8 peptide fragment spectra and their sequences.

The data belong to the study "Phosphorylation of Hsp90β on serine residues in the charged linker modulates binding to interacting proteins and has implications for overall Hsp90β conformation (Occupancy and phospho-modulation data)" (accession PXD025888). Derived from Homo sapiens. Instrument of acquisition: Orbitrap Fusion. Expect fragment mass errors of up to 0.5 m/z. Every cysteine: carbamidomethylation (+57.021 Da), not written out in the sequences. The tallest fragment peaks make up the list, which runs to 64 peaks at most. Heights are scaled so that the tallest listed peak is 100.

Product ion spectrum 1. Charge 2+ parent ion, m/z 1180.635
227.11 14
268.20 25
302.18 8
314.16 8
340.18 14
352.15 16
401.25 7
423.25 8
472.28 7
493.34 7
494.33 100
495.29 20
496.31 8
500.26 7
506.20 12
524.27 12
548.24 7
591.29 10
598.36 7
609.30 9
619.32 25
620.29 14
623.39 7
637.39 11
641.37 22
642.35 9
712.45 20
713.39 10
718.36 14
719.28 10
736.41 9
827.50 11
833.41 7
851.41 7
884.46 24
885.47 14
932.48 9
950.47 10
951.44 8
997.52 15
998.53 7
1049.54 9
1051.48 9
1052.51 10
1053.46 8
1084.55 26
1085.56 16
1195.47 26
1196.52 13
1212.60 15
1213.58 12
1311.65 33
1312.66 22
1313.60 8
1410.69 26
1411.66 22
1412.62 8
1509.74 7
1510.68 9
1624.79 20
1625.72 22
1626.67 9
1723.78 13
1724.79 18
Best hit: GFFATLVDVVVQSLGDAFPELK[Label:13C(6)15N(2)]
Confidence in the match: 0.99
Molecular formula: C105[13C]6H170N22[15N]2O32
Intensity explained: 73%
Cleavages seen: 17 of 21
Species: Homo sapiens
Neutral mass: 2359.255 Da
Matched peaks: 268.20 [y2]; 494.33 [y4]; 641.37 [y5]; 712.45 [y6]; 827.50 [y7]; 884.46 [y8]; 997.52 [y9]; 1084.55 [y10]; 1212.60 [y11]; 1311.65 [y12]; 1410.69 [y13]; 1509.74 [y14]; 1624.79 [y15]; 1723.78 [y16]; 352.15 [b3]; 423.25 [b4]; 524.27 [b5]; 637.39 [b6]; 736.41 [b7]; 851.41 [b8]; 950.47 [b9]; 1049.54 [b10]; 623.39 [y5-H2O]; 506.20 [b5-H2O]; 619.32 [b6-H2O]; 718.36 [b7-H2O]; 833.41 [b8-H2O]; 932.48 [b9-H2O]; 609.30 [a6]; 495.29 [y4 13C]; 642.35 [y5 13C]; 713.39 [y6 13C]; 885.47 [y8 13C]; 998.53 [y9 13C]; 1085.56 [y10 13C]; 1213.58 [y11 13C]; 1312.66 [y12 13C]; 1411.66 [y13 13C]; 1625.72 [y15 13C]

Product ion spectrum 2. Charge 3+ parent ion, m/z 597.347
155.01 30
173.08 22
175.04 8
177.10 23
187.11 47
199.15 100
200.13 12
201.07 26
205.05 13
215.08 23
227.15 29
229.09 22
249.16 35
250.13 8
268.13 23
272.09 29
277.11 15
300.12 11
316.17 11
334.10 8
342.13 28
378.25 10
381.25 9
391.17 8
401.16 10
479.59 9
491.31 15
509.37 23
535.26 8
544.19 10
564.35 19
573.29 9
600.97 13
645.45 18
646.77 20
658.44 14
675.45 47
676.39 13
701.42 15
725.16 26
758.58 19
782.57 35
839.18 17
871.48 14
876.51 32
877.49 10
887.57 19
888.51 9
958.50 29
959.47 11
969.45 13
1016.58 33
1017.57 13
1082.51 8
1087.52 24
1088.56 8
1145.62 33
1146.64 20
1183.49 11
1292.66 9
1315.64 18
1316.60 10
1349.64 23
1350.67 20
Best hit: ILDVGFEEELK[Label:13C(6)15N(2)]QIIK[Label:13C(6)15N(2)]
Confidence in the match: 0.99
Molecular formula: C70[13C]12H136N14[15N]4O25
Intensity explained: 51%
Cleavages seen: 14 of 14
Species: Homo sapiens
Neutral mass: 1789.019 Da
Matched peaks: 155.01 [y1]; 268.13 [y2]; 381.25 [y3]; 509.37 [y4]; 645.45 [y5]; 758.58 [y6]; 887.57 [y7]; 1016.58 [y8]; 1145.62 [y9]; 1292.66 [y10]; 646.77 [y10 2+]; 1349.64 [y11]; 675.45 [y11 2+]; 725.16 [y12 2+]; 782.57 [y13 2+]; 839.18 [y14 2+]; 227.15 [b2]; 342.13 [b3]; 491.31 [y4-H2O]; 199.15 [a2]; 564.35 [b10-H2O 2+ or y9-H2O 2+]; 573.29 [y9 2+ or b10 2+]; 888.51 [y7 13C]; 1017.57 [y8 13C]; 1146.64 [y9 13C]; 1350.67 [y11 13C]

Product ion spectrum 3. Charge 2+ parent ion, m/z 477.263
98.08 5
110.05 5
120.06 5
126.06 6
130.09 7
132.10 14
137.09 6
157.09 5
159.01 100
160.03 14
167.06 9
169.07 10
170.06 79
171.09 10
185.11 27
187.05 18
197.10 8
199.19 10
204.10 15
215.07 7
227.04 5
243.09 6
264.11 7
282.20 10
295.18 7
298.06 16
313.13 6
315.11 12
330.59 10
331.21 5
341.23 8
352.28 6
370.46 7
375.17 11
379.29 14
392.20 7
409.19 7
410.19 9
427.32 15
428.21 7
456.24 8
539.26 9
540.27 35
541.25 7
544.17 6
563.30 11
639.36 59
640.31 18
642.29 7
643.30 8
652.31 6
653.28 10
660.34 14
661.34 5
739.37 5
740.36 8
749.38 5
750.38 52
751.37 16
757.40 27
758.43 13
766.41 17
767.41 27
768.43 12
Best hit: WQVINQR[Label:13C(6)15N(4)]
Confidence in the match: 0.99
Molecular formula: C36[13C]6H66N10[15N]4O11
Intensity explained: 35%
Cleavages seen: 6 of 6
Species: Homo sapiens
Neutral mass: 952.511 Da
Matched peaks: 185.11 [y1]; 313.13 [y2]; 427.32 [y3]; 540.27 [y4]; 639.36 [y5]; 767.41 [y6]; 315.11 [b2]; 167.06 [y1-H2O]; 295.18 [y2-H2O]; 409.19 [y3-H2O]; 410.19 [y3-NH3]; 749.38 [y6-H2O]; 750.38 [y6-NH3]; 298.06 [b2-NH3]; 541.25 [y4 13C]; 640.31 [y5 13C]; 768.43 [y6 13C]

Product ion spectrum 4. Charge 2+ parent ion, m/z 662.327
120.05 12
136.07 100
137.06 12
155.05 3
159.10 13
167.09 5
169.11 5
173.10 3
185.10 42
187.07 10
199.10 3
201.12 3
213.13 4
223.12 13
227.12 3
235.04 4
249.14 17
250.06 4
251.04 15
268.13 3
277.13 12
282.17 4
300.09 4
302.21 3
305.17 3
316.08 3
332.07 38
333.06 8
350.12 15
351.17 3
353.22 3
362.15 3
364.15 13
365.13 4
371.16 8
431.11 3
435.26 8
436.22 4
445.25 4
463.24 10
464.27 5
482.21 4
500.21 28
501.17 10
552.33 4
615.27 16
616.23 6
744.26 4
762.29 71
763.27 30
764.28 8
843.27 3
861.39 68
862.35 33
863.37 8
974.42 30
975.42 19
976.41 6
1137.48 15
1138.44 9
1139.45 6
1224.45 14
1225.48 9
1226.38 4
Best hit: VSYLVFDEADR[Label:13C(6)15N(4)]
Confidence in the match: 0.99
Molecular formula: C53[13C]6H88N10[15N]4O20
Intensity explained: 79%
Cleavages seen: 10 of 10
Species: Homo sapiens
Neutral mass: 1322.639 Da
Matched peaks: 185.10 [y1]; 300.09 [y2]; 371.16 [y3]; 500.21 [y4]; 615.27 [y5]; 762.29 [y6]; 861.39 [y7]; 431.11 [y7 2+]; 974.42 [y8]; 1137.48 [y9]; 1224.45 [y10]; 187.07 [b2]; 350.12 [b3]; 463.24 [b4]; 1139.45 [b10]; 167.09 [y1-H2O]; 282.17 [y2-H2O]; 353.22 [y3-H2O]; 482.21 [y4-H2O]; 744.26 [y6-H2O]; 843.27 [y7-H2O]; 169.11 [b2-H2O]; 332.07 [b3-H2O]; 445.25 [b4-H2O]; 159.10 [a2]; 435.26 [a4]; 120.05 [imm(F)]; 136.07 [imm(Y)]; 351.17 [b3 13C]; 501.17 [y4 13C]; 616.23 [y5 13C]; 763.27 [y6 13C]; 862.35 [y7 13C]; 975.42 [y8 13C]; 1138.44 [y9 13C]; 1225.48 [y10 13C]

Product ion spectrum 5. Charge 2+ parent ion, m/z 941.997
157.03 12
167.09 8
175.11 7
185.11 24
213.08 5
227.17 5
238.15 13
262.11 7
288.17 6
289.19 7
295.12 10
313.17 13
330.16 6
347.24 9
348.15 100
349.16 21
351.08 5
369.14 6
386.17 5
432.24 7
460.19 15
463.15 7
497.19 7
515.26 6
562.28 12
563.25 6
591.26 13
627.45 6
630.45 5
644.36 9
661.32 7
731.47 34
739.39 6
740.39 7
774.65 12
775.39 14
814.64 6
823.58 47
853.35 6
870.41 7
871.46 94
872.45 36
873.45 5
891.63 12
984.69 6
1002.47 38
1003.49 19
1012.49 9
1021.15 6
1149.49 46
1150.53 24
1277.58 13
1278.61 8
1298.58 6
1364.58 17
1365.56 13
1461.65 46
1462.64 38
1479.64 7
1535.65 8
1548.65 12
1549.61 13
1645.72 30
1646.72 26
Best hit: TK[Label:13C(6)15N(2)]PSPSQFMPLVVDYR[Label:13C(6)15N(4)]
Confidence in the match: 0.99
Molecular formula: C73[13C]12H133N15[15N]6O24S
Intensity explained: 76%
Cleavages seen: 14 of 15
Species: Homo sapiens
Neutral mass: 1881.979 Da
Matched peaks: 185.11 [y1]; 348.15 [y2]; 463.15 [y3]; 562.28 [y4]; 661.32 [y5]; 871.46 [y7]; 1002.47 [y8]; 1149.49 [y9]; 1277.58 [y10]; 1364.58 [y11]; 1461.65 [y12]; 731.47 [y12 2+]; 1548.65 [y13]; 775.39 [y13 2+]; 1645.72 [y14]; 823.58 [y14 2+]; 891.63 [y15 2+]; 238.15 [b2]; 1012.49 [b9]; 1535.65 [b14]; 167.09 [y1-H2O]; 330.16 [y2-H2O]; 644.36 [y5-NH3]; 630.45 [y10-H2O 2+]; 563.25 [y4 13C]; 872.45 [y7 13C]; 1003.49 [y8 13C]; 1150.53 [y9 13C]; 1278.61 [y10 13C]; 1365.56 [y11 13C]; 1462.64 [y12 13C]; 1549.61 [y13 13C]; 1646.72 [y14 13C]

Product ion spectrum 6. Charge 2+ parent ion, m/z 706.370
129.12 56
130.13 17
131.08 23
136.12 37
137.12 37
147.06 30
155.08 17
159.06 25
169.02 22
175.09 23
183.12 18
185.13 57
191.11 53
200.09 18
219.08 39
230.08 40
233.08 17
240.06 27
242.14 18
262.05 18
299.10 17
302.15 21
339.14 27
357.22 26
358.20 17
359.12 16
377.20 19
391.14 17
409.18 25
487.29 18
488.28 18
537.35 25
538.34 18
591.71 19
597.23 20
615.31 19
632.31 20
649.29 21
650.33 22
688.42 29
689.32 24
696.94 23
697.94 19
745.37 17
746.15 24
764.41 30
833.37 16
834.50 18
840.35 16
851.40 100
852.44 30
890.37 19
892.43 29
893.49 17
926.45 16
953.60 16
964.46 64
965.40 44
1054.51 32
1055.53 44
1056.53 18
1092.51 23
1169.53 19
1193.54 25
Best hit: AFTQLSNLQSHR[Label:13C(6)15N(4)]
Confidence in the match: 0.99
Molecular formula: C54[13C]6H96N16[15N]4O19
Intensity explained: 37%
Cleavages seen: 9 of 11
Species: Homo sapiens
Neutral mass: 1410.725 Da
Matched peaks: 185.13 [y1]; 409.18 [y3]; 537.35 [y4]; 650.33 [y5]; 764.41 [y6]; 851.40 [y7]; 964.46 [y8]; 1092.51 [y9]; 1193.54 [y10]; 219.08 [b2]; 391.14 [y3-H2O]; 632.31 [y5-H2O]; 833.37 [y7-H2O]; 302.15 [b3-H2O]; 745.37 [b7-NH3]; 191.11 [a2]; 852.44 [y7 13C]; 965.40 [y8 13C]

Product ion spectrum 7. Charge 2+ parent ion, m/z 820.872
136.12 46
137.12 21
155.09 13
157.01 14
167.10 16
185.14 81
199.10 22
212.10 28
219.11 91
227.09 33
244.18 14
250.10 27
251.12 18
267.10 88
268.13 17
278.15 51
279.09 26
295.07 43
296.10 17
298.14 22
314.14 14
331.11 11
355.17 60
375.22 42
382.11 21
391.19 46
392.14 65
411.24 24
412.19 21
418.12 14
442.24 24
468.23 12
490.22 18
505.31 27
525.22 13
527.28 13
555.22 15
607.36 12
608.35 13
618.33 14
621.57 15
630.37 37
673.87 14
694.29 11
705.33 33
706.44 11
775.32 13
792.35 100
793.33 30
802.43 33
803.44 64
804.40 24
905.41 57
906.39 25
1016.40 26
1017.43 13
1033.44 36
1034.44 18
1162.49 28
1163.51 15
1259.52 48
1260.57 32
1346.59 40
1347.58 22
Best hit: YMSPEQISSQDYGK[Label:13C(6)15N(2)]
Confidence in the match: 0.99
Molecular formula: C64[13C]6H105N15[15N]2O26S
Intensity explained: 46%
Cleavages seen: 12 of 13
Species: Homo sapiens
Neutral mass: 1639.729 Da
Matched peaks: 155.09 [y1]; 212.10 [y2]; 375.22 [y3]; 490.22 [y4]; 618.33 [y5]; 705.33 [y6]; 792.35 [y7]; 905.41 [y8]; 1033.44 [y9]; 1162.49 [y10]; 1259.52 [y11]; 630.37 [y11 2+]; 1346.59 [y12]; 673.87 [y12 2+]; 295.07 [b2]; 382.11 [b3]; 608.35 [b5]; 775.32 [y7-NH3]; 1016.40 [y9-NH3]; 267.10 [a2]; 706.44 [y6 13C]; 793.33 [y7 13C]; 906.39 [y8 13C]; 1017.43 [y9-NH3 13C]; 1034.44 [y9 13C]; 1163.51 [y10 13C]; 1260.57 [y11 13C]; 1347.58 [y12 13C]

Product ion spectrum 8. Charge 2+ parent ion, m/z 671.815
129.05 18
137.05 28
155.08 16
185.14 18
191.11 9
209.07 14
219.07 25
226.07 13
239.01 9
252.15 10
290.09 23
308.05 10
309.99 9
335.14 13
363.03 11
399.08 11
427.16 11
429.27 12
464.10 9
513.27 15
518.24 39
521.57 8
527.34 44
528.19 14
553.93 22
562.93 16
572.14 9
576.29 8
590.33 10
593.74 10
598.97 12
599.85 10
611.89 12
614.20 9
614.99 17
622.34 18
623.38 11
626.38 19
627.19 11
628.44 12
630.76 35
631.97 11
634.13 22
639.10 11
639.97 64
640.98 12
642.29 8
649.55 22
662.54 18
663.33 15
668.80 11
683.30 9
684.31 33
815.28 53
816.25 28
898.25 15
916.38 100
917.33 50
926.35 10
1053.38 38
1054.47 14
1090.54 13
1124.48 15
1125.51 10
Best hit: M[Oxidation]AAHTMGNATVGR[Label:13C(6)15N(4)]
Confidence in the match: 0.99
Molecular formula: C46[13C]6H89N15[15N]4O18S2
Intensity explained: 47%
Cleavages seen: 7 of 12
Species: Homo sapiens
Neutral mass: 1341.615 Da
Matched peaks: 185.14 [y1]; 513.27 [y5]; 684.31 [y7]; 815.28 [y8]; 916.38 [y9]; 1053.38 [y10]; 527.34 [y10 2+]; 1124.48 [y11]; 562.93 [y11 2+]; 219.07 [b2]; 290.09 [b3]; 427.16 [b4]; 528.19 [b5]; 518.24 [y10-H2O 2+]; 191.11 [a2]; 399.08 [a4 or y8-H2O 2+]; 816.25 [y8 13C]; 917.33 [y9 13C]; 1054.47 [y10 13C]; 1125.51 [y11 13C]